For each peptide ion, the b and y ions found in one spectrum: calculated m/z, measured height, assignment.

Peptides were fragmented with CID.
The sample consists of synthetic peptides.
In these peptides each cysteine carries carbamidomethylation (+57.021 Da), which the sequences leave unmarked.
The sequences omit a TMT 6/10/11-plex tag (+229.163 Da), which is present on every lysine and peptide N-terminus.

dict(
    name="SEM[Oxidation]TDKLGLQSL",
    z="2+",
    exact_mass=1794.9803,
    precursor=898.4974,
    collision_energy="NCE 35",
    ions={317.202: (3, "b1"), 446.245: (11, "b2"), 551.837: (9, "y8^2"), 583.810: (5, "b6^2"), 593.280: (2, "b3"), 630.382: (4, "y6"), 640.352: (16, "b7^2"), 668.863: (11, "b8^2"), 694.328: (3, "b4"), 725.405: (24, "b9^2"), 789.434: (62, "b10^2"), 809.355: (52, "b5"), 832.950: (32, "b11^2"), 987.640: (100, "y7"), 1102.667: (13, "y8"), 1166.613: (5, "b6"), 1203.715: (7, "y9"), 1279.697: (4, "b7"), 1336.718: (1, "b8"), 1350.750: (5, "y10"), 1449.802: (3, "b9"), 1479.793: (2, "y11"), 1577.861: (5, "b10")}
)

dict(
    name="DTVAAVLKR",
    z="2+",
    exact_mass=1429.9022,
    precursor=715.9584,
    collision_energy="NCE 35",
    ions={345.197: (16, "b1"), 443.805: (4, "y6^2"), 446.245: (12, "b2"), 493.340: (3, "y7^2"), 532.377: (4, "y2"), 543.863: (100, "y8^2"), 545.313: (17, "b3"), 616.350: (17, "b4"), 628.903: (21, "b8^2"), 645.461: (9, "y3"), 687.387: (20, "b5"), 744.529: (8, "y4"), 786.456: (12, "b6"), 815.566: (13, "y5"), 886.604: (27, "y6"), 899.540: (7, "b7"), 985.672: (12, "y7"), 1086.720: (20, "y8"), 1256.798: (17, "b8")}
)

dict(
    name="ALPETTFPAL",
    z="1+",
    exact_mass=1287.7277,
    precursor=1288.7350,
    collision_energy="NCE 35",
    ions={414.291: (11, "b2"), 548.308: (1, "y5"), 640.387: (10, "b4"), 741.434: (12, "b5"), 842.482: (34, "b6"), 875.451: (14, "y8"), 988.535: (7, "y9"), 989.551: (100, "b7"), 1086.603: (4, "b8"), 1157.640: (18, "b9")}
)

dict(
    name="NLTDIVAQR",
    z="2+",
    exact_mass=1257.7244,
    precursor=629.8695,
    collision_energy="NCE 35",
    ions={303.178: (2, "y2"), 344.213: (13, "b1"), 374.215: (3, "y3"), 457.297: (10, "b2"), 458.267: (2, "y8^2"), 473.283: (4, "y4"), 558.345: (5, "b3"), 586.367: (89, "y5"), 673.372: (100, "b4"), 701.394: (5, "y6"), 786.456: (20, "b5"), 802.442: (12, "y7"), 885.524: (22, "b6"), 915.526: (10, "y8"), 956.561: (12, "b7"), 1084.620: (10, "b8")}
)